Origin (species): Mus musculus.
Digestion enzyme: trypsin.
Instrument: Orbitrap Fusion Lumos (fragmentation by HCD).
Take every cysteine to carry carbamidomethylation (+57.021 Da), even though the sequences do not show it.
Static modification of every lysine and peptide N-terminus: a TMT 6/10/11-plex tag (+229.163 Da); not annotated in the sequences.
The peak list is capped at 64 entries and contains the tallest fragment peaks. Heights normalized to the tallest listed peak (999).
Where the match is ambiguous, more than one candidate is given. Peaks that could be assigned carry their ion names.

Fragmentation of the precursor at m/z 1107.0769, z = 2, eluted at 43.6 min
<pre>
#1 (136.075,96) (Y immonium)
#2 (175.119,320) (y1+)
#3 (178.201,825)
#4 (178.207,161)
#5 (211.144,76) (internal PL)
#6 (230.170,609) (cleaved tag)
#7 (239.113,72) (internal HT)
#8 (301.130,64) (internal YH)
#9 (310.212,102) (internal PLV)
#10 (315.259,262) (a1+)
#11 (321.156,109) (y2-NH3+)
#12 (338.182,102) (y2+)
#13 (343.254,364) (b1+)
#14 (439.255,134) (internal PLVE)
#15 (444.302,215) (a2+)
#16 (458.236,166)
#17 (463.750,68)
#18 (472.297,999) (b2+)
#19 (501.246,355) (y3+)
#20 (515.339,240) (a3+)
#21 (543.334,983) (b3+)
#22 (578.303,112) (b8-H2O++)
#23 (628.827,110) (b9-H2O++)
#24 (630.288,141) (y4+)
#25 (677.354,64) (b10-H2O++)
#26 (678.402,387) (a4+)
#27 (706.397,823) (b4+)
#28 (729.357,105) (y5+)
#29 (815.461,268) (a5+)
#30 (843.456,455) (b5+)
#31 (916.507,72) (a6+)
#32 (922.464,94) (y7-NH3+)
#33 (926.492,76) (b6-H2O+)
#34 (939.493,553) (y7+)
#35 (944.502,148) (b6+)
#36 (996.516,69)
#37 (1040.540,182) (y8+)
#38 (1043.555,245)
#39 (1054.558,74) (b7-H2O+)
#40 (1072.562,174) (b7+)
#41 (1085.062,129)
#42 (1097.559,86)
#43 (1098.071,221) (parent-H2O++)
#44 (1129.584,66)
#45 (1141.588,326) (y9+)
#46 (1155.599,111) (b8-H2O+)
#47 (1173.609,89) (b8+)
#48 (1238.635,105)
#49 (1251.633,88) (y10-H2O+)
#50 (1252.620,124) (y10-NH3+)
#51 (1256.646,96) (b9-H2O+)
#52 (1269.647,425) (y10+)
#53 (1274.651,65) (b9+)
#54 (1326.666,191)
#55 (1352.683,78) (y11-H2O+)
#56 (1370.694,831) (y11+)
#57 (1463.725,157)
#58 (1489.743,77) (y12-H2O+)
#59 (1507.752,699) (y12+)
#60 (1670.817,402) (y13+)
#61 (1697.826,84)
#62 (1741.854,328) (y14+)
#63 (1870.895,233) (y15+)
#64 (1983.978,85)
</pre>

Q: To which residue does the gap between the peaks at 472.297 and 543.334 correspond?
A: The gap amounts to 71.037; the matching residue is alanine (A) at residue mass 71.037.

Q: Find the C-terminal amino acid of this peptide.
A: That is arginine (R).

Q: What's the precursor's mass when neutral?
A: Multiplying (m/z − 1.00728) by 2 gives a neutral mass of 2212.139 Da.

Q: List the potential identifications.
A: LEAYHTQTTPLVEYYR [99%]

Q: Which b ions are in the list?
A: b1, b2, b3, b4, b5, b6, b7, b8 and b9.

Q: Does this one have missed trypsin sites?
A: None.